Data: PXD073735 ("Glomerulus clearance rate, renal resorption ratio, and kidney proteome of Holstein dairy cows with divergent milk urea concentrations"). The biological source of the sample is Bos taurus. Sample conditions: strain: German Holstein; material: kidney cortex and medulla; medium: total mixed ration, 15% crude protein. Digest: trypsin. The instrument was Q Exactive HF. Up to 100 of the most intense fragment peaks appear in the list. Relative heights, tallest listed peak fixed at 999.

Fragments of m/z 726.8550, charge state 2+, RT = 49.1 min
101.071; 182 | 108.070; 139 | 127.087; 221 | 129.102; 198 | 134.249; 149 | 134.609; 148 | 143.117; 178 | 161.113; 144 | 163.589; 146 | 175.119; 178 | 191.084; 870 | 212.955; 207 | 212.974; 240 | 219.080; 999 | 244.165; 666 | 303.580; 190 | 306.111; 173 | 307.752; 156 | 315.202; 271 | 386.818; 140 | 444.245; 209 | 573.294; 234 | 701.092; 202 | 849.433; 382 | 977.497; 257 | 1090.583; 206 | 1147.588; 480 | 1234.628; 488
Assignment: M(ox)ASGLQYLEEAPK (prob. 99%)
Modified residues: oxidation on M1
Chemical formula: C63H101N15O22S
Calculated monoisotopic mass: 1451.6966 Da
Precursor error: -0.8 ppm
Share of listed intensity explained: 67%
Taxon: Bos taurus
Precursor neutral mass: 1451.695 Da
Residues whose order the peaks leave open: M1-A2, Y7-E9, P12-K13
Ion assignments: imm. Q at 101.07, y1-H2O at 129.10, a2 at 191.08, b2 at 219.08, y2 at 244.17, b3 at 306.11, y3 at 315.20, y4 at 444.25, y7 at 849.43, y8 at 977.50, y9 at 1090.58, y10 at 1147.59, y11 at 1234.63